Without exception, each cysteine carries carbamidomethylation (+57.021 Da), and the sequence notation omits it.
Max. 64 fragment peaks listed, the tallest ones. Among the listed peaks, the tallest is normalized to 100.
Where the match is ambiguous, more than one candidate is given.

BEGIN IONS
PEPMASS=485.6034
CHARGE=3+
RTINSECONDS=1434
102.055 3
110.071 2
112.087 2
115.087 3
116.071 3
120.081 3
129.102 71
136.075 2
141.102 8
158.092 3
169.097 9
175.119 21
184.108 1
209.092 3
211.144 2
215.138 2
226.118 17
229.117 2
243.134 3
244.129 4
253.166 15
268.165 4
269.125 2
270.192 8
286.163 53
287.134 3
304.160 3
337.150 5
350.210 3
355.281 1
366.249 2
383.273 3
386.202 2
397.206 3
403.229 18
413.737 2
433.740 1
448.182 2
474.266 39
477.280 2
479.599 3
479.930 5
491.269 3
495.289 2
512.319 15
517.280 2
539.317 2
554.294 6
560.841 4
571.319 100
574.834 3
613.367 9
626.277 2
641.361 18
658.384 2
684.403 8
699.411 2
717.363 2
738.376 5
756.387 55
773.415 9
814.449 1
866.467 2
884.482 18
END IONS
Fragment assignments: y1 at 175.119 | y2 at 304.160 | y3 at 403.229 | y4 at 474.266 | y5 at 571.319 | y5²⁺ at 286.163 | y6 at 699.411 | y6²⁺ at 350.210 | b2 at 270.192 | b3 at 383.273 | b4 at 512.319 | b5 at 641.361 | b6 at 756.387 | b7 at 884.482 | b8²⁺ at 491.269 | y1-NH3 at 158.092 | y2-NH3 at 287.134 | y3-NH3 at 386.202 | y5-NH3 at 554.294 | b2-NH3 at 253.166 | b3-NH3 at 366.249 | b4-NH3 at 495.289 | b6-H2O at 738.376 | b7-H2O at 866.467 | b7-H2O²⁺ at 433.740 | a3 at 355.281 | a5 at 613.367 | prec-H2O³⁺ at 479.599 | prec-NH3³⁺ at 479.930 | int. PA-CO at 141.102 | int. PA at 169.097 | int. LE-CO at 215.138 | int. VE at 229.117 | int. LE at 243.134 | int. DK at 244.129 | int. PAV at 268.165 | int. PAVE at 397.206 | Imm-E at 102.055 | Imm-R-NH3 at 112.087
Peptide matches: {"LRLEEDKPAVER": "almost certain, 99%"}
Calculated monoisotopic mass: 1453.7889 Da | Matched intensity: 75% | Protein: U3 small nucleolar RNA-associated protein 18 homolog (UTP18, Q9Y5J1) | Taxon: Homo sapiens | Neutral mass: 1453.788 Da | Order not shown by the fragments: L1-R2

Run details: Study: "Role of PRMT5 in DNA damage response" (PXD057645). In terms of species, the sample is from Homo sapiens. Proteins were digested with trypsin. The instrument was Orbitrap Exploris 240, and the fragmentation method was HCD.